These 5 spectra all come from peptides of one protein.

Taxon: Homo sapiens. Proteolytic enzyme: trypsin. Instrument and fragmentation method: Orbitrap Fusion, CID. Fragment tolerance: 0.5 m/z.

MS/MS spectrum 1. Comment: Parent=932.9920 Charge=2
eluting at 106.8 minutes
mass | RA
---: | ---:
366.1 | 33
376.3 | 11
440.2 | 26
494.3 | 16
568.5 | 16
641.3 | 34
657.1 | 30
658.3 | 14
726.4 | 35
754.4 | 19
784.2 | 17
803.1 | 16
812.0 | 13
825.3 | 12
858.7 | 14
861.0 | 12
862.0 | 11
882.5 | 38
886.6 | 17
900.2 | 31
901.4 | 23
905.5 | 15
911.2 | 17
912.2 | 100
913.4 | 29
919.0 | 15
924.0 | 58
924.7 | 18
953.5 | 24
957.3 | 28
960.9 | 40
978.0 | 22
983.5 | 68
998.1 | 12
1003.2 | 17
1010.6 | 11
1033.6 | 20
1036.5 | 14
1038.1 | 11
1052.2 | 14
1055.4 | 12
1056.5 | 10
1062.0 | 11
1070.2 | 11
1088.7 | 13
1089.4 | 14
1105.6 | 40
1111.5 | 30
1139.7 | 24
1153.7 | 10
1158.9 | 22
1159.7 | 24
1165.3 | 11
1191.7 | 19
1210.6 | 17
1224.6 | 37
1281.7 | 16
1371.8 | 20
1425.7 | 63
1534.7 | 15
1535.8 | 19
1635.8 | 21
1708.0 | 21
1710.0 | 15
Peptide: (tmt)-TYFLQAGEASGAPPAR 0.99
Assigned peaks:
y4+: 440.2
b2+: 494.3
b3+: 641.3
y8+: 726.4
b4+: 754.4
b5+: 882.5
y10+: 912.2
y10+ isotope: 913.4
precursor-H2O++: 924.0
b6+: 953.5
y11+: 983.5
b7+: 1010.6
y12+: 1111.5
b8+: 1139.7
b9+: 1210.6
y13+: 1224.6
y14+: 1371.8
b12+: 1425.7
y15+: 1534.7

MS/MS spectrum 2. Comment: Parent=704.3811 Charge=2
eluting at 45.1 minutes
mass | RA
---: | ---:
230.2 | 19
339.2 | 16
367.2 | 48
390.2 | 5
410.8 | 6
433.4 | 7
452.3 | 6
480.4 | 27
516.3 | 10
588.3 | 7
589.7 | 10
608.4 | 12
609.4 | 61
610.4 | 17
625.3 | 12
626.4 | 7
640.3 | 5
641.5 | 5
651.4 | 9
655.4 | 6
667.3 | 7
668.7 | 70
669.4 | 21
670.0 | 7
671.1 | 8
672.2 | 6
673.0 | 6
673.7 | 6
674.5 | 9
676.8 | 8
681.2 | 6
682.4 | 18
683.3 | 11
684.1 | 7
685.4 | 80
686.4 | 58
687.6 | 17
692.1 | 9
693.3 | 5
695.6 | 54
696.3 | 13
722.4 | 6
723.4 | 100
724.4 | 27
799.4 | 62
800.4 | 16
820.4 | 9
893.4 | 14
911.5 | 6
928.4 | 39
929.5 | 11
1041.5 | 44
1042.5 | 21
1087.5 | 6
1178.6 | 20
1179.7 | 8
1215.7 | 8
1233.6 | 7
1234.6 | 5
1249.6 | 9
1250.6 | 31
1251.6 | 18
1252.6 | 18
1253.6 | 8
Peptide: (tmt)-HLENPPTSQR 0.99
Assigned peaks:
a1+: 339.2
b1+: 367.2
y3+: 390.2
b5++: 410.8
a2+: 452.3
b2+: 480.4
y5+: 588.3
b3+: 609.4
b3+ isotope: 610.4
y6-H2O+: 667.3
y6+: 685.4
precursor-H2O++: 695.6
b4+: 723.4
b4+ isotope: 724.4
y7+: 799.4
y7+ isotope: 800.4
b5+: 820.4
y8-NH3+: 911.5
y8+: 928.4
y8+ isotope: 929.5
y9+: 1041.5
y9+ isotope: 1042.5
b8-H2O+: 1087.5
b9-H2O+: 1215.7
b9+: 1233.6
b9+ isotope: 1234.6

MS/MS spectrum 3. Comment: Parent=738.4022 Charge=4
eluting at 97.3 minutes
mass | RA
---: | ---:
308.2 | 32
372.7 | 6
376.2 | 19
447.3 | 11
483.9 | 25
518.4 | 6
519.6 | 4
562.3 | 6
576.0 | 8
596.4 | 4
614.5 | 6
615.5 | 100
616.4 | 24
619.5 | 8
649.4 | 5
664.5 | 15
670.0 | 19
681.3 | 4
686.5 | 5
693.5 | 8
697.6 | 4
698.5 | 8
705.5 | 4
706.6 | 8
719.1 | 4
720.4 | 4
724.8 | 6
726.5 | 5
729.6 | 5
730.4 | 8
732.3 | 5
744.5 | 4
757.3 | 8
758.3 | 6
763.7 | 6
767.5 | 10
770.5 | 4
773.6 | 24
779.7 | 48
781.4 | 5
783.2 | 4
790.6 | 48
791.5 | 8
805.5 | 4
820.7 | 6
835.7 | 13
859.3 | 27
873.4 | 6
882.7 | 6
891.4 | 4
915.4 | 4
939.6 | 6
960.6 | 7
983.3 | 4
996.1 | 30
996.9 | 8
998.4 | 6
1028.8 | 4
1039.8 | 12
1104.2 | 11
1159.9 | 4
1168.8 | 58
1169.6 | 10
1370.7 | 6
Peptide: (tmt)-SPVPSLRPSSTGPSPSGGLSEEPAAK(tmt) 0.99
Assigned peaks:
y4++: 308.2
y5++: 372.7
y1+: 376.2
y2+: 447.3
b7++: 483.9
y3+: 518.4
b9++: 576.0
y4+: 615.5
y4+ isotope: 616.4
b10++: 619.5
b11++: 670.0
y12++: 686.5
b5+: 697.6
b12++: 698.5
y5-H2O+: 726.5
y5+: 744.5
b14++: 790.6
y6+: 873.4
b16++: 882.7
b18++: 939.6
y7+: 960.6
b19++: 996.1
b20++: 1039.8
b21++: 1104.2
b22++: 1168.8

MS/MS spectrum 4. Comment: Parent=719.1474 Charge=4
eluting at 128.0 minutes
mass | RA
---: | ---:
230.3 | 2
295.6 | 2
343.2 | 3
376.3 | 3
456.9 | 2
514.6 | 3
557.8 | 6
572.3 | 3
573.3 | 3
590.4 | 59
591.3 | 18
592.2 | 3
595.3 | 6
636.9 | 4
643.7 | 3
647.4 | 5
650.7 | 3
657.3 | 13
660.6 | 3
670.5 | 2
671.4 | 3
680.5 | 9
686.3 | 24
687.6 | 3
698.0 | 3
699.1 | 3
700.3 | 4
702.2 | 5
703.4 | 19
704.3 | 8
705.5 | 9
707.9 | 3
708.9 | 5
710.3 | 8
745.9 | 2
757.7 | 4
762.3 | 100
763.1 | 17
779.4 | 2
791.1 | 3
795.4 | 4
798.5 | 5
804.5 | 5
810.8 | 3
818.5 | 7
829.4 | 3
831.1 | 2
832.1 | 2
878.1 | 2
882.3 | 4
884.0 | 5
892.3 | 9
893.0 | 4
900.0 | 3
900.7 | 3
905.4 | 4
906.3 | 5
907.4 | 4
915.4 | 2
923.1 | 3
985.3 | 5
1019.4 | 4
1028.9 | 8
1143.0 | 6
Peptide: (tmt)-TLK(tmt)PTDRPSSLGAWSLDPFNGR 0.99
Assigned peaks:
y5+: 590.4
y5+ isotope: 591.3
b14+++: 657.3
b15-H2O+++ or b15-NH3+++: 680.5
b15+++ or y19-NH3+++: 686.3
y6+: 705.5
b17+++: 762.3
y7+: 818.5
b13++: 892.3
y8+: 905.4
b14++: 985.3

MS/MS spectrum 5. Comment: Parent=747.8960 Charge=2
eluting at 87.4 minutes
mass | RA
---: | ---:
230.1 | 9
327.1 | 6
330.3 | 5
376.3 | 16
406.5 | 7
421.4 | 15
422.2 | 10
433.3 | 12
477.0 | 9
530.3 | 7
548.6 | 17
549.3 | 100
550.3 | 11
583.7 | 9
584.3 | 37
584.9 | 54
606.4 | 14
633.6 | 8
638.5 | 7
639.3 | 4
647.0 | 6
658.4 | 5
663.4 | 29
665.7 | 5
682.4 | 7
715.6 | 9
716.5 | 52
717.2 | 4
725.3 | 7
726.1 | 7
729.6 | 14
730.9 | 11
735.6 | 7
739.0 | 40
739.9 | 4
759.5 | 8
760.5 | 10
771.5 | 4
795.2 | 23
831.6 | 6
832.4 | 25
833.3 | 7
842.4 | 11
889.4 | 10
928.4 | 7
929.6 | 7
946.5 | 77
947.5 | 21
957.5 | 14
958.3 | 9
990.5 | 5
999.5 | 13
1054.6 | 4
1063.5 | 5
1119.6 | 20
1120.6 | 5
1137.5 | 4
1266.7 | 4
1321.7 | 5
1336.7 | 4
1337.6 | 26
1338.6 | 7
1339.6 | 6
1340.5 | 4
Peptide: (tmt)-GFDNPETEK(tmt) 0.99
Assigned peaks:
y1+: 376.3
b3+: 549.3
b3+ isotope: 550.3
y3+: 606.4
b4+: 663.4
precursor-H2O++: 739.0
b5+: 760.5
y5+: 832.4
y5+ isotope: 833.3
b6+: 889.4
y6-H2O+: 928.4
y6+: 946.5
y6+ isotope: 947.5
b7+: 990.5
b8+: 1119.6
b8+ isotope: 1120.6

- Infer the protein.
  Uncharacterized protein KIAA1671 (KIAA1671, Q9BY89).